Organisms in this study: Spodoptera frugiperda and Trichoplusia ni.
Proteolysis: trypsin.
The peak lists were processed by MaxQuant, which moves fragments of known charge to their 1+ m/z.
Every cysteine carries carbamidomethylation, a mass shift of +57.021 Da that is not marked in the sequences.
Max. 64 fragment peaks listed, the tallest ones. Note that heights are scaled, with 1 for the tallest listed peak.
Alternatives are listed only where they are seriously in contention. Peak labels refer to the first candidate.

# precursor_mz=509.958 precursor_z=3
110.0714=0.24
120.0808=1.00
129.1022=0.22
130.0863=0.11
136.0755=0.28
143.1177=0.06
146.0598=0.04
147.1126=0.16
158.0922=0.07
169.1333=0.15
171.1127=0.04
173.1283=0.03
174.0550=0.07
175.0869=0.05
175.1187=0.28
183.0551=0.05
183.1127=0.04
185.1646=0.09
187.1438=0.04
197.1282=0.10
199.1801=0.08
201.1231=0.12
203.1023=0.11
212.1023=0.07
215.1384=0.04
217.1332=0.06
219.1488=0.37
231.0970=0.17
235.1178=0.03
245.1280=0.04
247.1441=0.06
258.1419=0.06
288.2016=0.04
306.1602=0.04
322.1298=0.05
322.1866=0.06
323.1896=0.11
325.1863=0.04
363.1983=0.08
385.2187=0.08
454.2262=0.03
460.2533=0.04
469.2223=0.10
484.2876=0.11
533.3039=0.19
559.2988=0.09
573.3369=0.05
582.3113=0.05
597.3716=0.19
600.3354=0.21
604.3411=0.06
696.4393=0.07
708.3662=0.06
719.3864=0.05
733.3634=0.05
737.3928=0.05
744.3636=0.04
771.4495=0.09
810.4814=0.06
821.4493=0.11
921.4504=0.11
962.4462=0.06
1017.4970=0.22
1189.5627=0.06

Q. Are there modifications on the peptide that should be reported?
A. Nope.

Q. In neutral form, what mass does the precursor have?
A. 1526.852 Da; that is (m/z − 1.00728) times 3.

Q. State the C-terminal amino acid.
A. R = arginine.

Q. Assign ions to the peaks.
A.
175.1187 → y1
363.1983 → y3
533.3039 → y5
604.3411 → y6
385.2187 → b3
484.2876 → b4
597.3716 → b5
696.4393 → b6
810.4814 → b7
158.0922 → y1-NH3

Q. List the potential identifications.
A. RLDVLVNNAGISTR
Confidence in the match: 0.99
Close rivals: n/a

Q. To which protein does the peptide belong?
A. 3-oxoacyl-[acyl-carrier-protein] reductase FabG-like (LOC126912688, A0A9R0F403, Spodoptera frugiperda), residues 85 to 98 (not unique: other genes encoding it, 1).

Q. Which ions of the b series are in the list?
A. b3, b4, b5, b6 and b7.

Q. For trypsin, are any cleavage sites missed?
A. Cleavage did not occur after R1; the total is 1.

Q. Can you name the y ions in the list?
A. y1, y3, y5 and y6.